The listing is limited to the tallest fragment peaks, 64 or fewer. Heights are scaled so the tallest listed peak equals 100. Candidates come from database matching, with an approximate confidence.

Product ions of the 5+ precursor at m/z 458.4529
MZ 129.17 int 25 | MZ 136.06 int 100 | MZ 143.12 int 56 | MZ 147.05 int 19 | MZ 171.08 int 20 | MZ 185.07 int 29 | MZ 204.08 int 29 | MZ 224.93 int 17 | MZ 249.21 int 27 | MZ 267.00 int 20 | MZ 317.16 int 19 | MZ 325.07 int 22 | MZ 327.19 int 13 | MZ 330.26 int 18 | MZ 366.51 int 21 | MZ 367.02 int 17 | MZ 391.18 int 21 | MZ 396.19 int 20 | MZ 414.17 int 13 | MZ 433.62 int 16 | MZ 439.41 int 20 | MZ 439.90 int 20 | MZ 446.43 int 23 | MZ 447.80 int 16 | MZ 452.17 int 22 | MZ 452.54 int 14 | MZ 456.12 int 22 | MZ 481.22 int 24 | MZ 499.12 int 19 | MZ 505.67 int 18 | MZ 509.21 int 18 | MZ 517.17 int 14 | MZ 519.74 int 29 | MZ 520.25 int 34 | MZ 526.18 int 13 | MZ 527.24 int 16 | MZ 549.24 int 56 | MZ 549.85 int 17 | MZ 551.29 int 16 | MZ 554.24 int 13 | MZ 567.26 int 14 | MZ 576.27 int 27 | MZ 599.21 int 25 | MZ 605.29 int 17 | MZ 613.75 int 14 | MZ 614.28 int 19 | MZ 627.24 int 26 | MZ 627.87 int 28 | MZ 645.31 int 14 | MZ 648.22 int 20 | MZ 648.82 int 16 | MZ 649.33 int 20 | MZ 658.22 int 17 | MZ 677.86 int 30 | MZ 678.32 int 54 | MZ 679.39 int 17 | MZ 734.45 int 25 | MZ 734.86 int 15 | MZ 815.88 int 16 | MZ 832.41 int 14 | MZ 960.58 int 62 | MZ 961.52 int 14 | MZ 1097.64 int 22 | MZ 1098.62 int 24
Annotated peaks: 147.05: y1 | 204.08: y2 | 317.16: y3 | 551.29: y5 | 648.22: y6 | 960.58: y9 | 1097.64: y10 | 549.24: y10++ | 599.21: y11++ | 627.24: y12++ | 678.32: y13++ | 815.88: y15++ | 171.08: b2 | 456.12: b5 | 527.24: b6 | 658.22: b7 | 129.17: y1-H2O | 509.21: b6-H2O | 143.12: a2 | 325.07: b4-H2O or y6++ | 452.54: y13+++ or y8++ | 136.06: Imm-Y | 961.52: y9 iso1
Best candidate: GLGDLAMYLTGVHGVRPPHLGK (0.99)
Modified residues: none
Elemental formula: C103H166N30O27S
Intensity explained: 46%
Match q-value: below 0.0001
Protein: NAD(P)H-quinone oxidoreductase subunit N (ndhN, Q110A6)
Residues: 52-73
Taxon: Trichodesmium erythraeum
Measured neutral mass: 2287.228 Da
Order not fixed by the main ion series: G1-L2, G3-L5, Y8-L9, G14-R16, P18-H19

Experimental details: Sample organism: Trichodesmium erythraeum IMS101. Conditions of this sample: strain: IMS101. Protease used: trypsin. Spectra were acquired on Orbitrap Fusion. MS2 resolution: low (0.5 m/z tolerance).